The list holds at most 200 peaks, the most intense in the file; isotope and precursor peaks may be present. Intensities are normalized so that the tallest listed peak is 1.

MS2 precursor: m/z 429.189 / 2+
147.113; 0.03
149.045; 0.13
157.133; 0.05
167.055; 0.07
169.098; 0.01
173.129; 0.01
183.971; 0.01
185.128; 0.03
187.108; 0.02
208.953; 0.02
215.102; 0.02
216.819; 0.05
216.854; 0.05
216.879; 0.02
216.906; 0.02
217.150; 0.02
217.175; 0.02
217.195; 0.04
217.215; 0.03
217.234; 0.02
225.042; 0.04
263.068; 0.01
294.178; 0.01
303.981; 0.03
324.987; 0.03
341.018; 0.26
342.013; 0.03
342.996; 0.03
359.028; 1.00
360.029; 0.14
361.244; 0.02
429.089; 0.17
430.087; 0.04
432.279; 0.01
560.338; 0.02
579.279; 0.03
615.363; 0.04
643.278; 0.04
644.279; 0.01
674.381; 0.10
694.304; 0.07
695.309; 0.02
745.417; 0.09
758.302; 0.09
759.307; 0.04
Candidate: VDM(+15.99)DSFK
Assignment confidence: highly likely
Monoisotopic mass: 856.3637 Da
Share of listed intensity explained: 13%
Cleavages seen: 4 of 6
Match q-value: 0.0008
Taxon: Danio rerio
Observed mass: 856.363 Da
Peak identities:
147.113	y1
294.178	y2
643.278	y5
758.302	y6
215.102	b2
579.279	y5-CH4SO
694.304	y6-CH4SO
187.108	a2
644.279	y5 M+1
695.309	y6-CH4SO M+1
759.307	y6 M+1
Probably mixed in: LANQATLK/2 at m/z 429.76, with b2 185.128, y3 361.244, y4 432.279, y5 560.338, y6 674.381, y7 745.417

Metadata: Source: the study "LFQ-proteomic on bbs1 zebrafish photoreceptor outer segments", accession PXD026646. This sample is of Danio rerio origin. Experimental condition: material: photoreceptor outer segments (retina); genotype: bbs1 knockout; time: adult, 5 months; extract: sucrose gradient enriched outer segments. Protein digestion was performed with trypsin. The mass spectrometer used was Q Exactive HF, with HCD as the fragmentation method.